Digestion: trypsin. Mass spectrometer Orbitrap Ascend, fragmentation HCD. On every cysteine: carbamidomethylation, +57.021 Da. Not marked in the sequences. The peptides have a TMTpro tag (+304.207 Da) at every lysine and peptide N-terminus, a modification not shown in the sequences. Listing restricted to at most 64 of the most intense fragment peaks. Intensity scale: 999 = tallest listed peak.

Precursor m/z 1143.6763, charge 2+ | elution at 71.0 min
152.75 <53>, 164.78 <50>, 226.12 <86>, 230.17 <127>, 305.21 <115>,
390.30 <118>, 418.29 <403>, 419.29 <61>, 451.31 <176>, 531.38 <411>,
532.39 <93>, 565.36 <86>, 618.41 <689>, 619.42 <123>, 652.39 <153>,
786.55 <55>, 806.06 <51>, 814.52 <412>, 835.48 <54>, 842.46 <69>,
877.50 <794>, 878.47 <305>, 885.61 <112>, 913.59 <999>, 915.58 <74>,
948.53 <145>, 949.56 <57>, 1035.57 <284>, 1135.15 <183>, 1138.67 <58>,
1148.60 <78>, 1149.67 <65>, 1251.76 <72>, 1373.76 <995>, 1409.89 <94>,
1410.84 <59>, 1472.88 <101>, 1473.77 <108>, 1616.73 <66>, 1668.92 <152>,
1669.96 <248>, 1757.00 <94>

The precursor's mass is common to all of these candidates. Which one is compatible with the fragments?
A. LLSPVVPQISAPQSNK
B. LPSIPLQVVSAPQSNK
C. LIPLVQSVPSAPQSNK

A. Matching the b and y ions to the spectrum gives 13 for A, 8 for B and 9 for C.

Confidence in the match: very strong, 99%
Interpreted peaks:
451.31  y1
565.36  y2
652.39  y3
877.50  y5
948.53  y6
1035.57  y7
1373.76  y10
1668.92  y13
418.29  b1
531.38  b2
618.41  b3
814.52  b5
913.59  b6
1251.76  b9
1409.89  b11
390.30  a1
1135.15  parent-NH3²⁺
226.12  int PQ
305.21  cleaved tag